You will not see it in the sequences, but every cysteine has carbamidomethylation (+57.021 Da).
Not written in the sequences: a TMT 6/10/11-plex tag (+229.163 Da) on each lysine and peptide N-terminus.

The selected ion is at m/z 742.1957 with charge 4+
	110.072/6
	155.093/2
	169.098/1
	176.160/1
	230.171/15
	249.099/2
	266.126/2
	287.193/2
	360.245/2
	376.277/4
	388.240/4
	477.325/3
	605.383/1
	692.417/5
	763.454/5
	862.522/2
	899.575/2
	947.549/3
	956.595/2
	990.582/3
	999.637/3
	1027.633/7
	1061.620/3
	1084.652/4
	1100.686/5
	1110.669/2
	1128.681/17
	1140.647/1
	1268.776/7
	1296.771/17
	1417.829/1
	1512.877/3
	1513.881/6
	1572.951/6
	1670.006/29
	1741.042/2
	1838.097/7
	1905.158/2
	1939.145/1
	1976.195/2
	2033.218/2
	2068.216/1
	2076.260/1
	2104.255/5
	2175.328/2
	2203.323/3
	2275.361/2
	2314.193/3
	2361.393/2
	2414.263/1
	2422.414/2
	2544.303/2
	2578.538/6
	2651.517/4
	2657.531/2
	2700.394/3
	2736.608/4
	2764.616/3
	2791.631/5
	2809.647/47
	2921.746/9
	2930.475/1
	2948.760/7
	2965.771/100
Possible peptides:
1. GTPGKGATPAPPGKAGAVASQTK (confidence 0.99)
Calculated monoisotopic mass: 2964.7532 Da; Precursor error: +0.2 ppm; Intensity explained: 69%; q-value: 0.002; Protein: Treacle protein (TCOF1, Q13428); Residues: 309-331; Residues the ladder does not order: P3-K5, P12-K14
Labelled peaks: y1 = 376.277 | y2 = 477.325 | y3 = 605.383 | y4 = 692.417 | y5 = 763.454 | y6 = 862.522 | y8 = 990.582 | y9 = 1061.620 | y12 = 1572.951 | y13 = 1670.006 | y14 = 1741.042 | y15 = 1838.097 | y16 = 1939.145 | y21 = 2578.538 | b1 = 287.193 | b2 = 388.240 | b5 = 899.575 | b6 = 956.595 | b7 = 1027.633 | b8 = 1128.681 | b10 = 1296.771 | b14 = 1905.158 | b15 = 1976.195 | b16 = 2033.218 | b17 = 2104.255 | b18 = 2203.323 | b20 = 2361.393 | b8-H2O = 1110.669 | a2 = 360.245 | a7 = 999.637 | a8 = 1100.686 | a10 = 1268.776 | a17 = 2076.260 | a18 = 2175.328 | precursor = 2965.771 | cleaved tag = 230.171

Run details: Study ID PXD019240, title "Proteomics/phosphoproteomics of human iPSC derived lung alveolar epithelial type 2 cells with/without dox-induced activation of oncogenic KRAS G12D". This one is from Homo sapiens. Sample details: strain: iPSC line with NKX2-1 GFP and SFTPC tdTomato reporters; material: iPSC-derived alveolar epithelial type 2 cells; genotype: doxycycline-inducible KRAS G12D in AAVS1; extract: whole proteome; tmt mix: doxycycline vs vehicle. The protease used was trypsin. For these measurements the instrument was Q Exactive HF-X. Charge deconvolution was applied to those fragments whose charge was readable.